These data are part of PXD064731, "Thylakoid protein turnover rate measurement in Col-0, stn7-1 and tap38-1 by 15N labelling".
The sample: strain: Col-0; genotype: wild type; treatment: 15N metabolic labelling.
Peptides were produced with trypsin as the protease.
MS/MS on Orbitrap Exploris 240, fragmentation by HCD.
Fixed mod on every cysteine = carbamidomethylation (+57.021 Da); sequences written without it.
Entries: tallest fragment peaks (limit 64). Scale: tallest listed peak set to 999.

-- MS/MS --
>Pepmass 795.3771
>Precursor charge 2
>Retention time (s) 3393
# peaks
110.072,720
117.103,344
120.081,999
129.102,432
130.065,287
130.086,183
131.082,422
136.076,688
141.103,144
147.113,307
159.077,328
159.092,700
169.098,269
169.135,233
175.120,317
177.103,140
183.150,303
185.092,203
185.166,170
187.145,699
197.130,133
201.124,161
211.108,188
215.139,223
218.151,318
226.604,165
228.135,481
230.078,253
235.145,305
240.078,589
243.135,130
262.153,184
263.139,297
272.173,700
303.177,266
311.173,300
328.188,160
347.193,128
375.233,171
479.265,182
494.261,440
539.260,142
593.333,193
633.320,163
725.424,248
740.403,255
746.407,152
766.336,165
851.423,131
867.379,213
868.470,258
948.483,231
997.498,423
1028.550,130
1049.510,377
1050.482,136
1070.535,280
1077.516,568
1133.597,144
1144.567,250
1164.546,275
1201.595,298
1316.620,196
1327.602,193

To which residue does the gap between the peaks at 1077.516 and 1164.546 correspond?
Peak-to-peak difference 87.030; matches serine (S), residue mass 87.032.

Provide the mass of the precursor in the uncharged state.
It comes to 1588.740 Da, via (m/z − 1.00728) × 2.

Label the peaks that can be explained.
[(175.120, "y1"), (303.177, "y2"), (867.379, "y7"), (1077.516, "y9"), (539.260, "y9^2"), (1164.546, "y10"), (1327.602, "y11"), (263.139, "b2"), (235.145, "a2"), (120.081, "F immonium"), (136.076, "Y immonium")]

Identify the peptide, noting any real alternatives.
VYYSPLGNFMDQR
Match confidence: 90%
Other possibilities: none
Probable second peptide in the scan: SANDGFEQFVFEAK (2+), giving y1 147.113, b2 159.077, y2 218.151, y3 347.193, y4 494.261, y5 593.333, y6 740.403, y8 997.498, y9 1144.567, y10 1201.595, y11 1316.620